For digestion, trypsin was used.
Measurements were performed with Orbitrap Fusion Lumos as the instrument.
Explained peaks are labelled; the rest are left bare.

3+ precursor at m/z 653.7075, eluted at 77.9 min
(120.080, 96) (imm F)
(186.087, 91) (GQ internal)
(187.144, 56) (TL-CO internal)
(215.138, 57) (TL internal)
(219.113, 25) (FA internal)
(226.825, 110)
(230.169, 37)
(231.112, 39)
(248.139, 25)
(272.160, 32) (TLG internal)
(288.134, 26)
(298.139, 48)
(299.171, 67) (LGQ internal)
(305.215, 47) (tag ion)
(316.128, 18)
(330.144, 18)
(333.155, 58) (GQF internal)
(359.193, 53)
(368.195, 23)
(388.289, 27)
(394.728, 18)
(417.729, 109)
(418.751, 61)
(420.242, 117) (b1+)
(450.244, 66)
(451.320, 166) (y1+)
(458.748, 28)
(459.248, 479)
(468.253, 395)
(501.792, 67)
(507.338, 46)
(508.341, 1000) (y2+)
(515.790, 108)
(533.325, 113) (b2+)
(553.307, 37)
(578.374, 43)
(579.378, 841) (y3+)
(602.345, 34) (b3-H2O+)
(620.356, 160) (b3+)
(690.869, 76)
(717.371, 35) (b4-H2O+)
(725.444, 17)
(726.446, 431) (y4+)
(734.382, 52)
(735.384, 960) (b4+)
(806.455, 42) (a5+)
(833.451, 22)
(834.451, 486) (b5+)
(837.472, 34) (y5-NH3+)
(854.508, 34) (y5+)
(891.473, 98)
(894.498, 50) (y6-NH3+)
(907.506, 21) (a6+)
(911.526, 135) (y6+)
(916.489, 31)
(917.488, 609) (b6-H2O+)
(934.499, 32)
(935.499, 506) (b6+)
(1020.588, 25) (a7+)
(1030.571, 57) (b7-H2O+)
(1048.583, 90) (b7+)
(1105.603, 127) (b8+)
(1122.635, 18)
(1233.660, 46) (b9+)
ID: (tmtpro)-DLSDVTLGQFAGK(tmtpro) [near certain, 99%]
Mods: a TMTpro tag on the N-terminus and a TMTpro tag on K13
Theoretical neutral mass: 1958.0970 Da
Bond coverage: 12 of 12
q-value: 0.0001
Neutral mass: 1958.101 Da